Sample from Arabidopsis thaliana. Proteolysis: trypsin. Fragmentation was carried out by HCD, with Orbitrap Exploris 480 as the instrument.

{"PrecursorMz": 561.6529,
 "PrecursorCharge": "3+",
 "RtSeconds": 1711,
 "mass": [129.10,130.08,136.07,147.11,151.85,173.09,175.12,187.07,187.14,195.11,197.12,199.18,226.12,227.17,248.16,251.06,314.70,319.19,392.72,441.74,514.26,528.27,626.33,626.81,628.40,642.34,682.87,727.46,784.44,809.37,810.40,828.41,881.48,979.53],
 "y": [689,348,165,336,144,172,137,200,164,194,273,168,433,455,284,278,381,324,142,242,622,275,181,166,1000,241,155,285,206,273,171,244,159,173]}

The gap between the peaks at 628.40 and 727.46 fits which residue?
The gap is 99.06, which matches valine (V), residue mass 99.07.

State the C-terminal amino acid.
Residue: lysine (K).

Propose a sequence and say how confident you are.
ERVEKGEQVPVIATK
Certainty: secure

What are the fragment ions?
129.10: y1-H2O | 130.08: y1-NH3 | 147.11: y1 | 173.09: int AT | 187.07: int GE | 197.12: int VP | 248.16: y2 | 314.70: y6++ | 319.19: y3 | 514.26: b4 | 528.27: b9++ | 626.33: b11++ | 628.40: y6 | 642.34: b5 | 682.87: b12++ | 727.46: y7 | 810.40: b7-H2O | 828.41: b7

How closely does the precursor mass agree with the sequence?
Theoretical m/z 561.6527; mass error +0.3 ppm.

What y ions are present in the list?
y1, y2, y3, y6 and y7.

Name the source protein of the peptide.
Magnesium-chelatase subunit ChlI-1, chloroplastic (CHLI1, P16127), residues 163 to 177; it is shared, with other genes numbering 1.

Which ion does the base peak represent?
The ion y6 gives the peak at m/z 628.40; it corresponds to the last 6 residues (PVIATK), charge 1+.